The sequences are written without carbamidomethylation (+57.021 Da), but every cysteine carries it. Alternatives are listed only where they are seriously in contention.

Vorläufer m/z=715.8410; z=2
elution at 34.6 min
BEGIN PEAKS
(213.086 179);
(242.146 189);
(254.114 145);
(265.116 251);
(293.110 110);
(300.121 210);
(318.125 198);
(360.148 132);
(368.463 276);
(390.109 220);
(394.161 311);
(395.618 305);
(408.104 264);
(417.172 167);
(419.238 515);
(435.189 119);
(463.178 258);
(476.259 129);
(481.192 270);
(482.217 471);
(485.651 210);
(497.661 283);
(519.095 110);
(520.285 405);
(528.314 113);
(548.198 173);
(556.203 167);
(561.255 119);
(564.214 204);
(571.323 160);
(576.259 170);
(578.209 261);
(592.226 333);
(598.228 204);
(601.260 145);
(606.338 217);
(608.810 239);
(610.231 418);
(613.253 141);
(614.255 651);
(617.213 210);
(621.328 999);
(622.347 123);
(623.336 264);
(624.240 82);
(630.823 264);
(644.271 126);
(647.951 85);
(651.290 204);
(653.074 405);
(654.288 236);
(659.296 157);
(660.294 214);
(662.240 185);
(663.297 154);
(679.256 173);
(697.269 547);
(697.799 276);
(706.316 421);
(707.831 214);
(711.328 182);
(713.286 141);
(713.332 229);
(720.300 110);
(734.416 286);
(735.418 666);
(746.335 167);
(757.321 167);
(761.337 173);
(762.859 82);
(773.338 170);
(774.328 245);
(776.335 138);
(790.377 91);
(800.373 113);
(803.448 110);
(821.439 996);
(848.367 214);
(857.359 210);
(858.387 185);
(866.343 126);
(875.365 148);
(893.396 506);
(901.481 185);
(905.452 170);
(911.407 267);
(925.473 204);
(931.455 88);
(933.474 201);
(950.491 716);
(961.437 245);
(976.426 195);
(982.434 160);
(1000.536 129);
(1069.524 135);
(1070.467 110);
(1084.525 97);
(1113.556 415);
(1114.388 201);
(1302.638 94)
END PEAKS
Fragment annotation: 419.238 y3 | 520.285 y4 | 621.328 y5 | 734.416 y6 | 821.439 y7 | 950.491 y8 | 1113.556 y9 | 318.125 b3 | 481.192 b4 | 610.231 b5 | 697.269 b6 | 911.407 b8 | 803.448 y7-H2O | 933.474 y8-NH3 | 300.121 b3-H2O | 463.178 b4-H2O | 592.226 b5-H2O | 679.256 b6-H2O | 893.396 b8-H2O | 394.161 int. TYE
Peptide: ESTYESLTTPFR [secure]
Calculated monoisotopic mass: 1429.6725 Da
Matched intensity: 34%
Source protein: Major capsid protein (14, Q9B0A7)
Location: 202-213
Cleavage: one end was not made by the enzyme

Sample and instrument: Source organism: Mycobacterium phage Bxb1. Experimental condition: material: purified phage particles; extract: SDS lysate, S-trap tryptic digest. The proteins underwent trypsin digestion. The spectra were recorded on timsTOF Pro 2.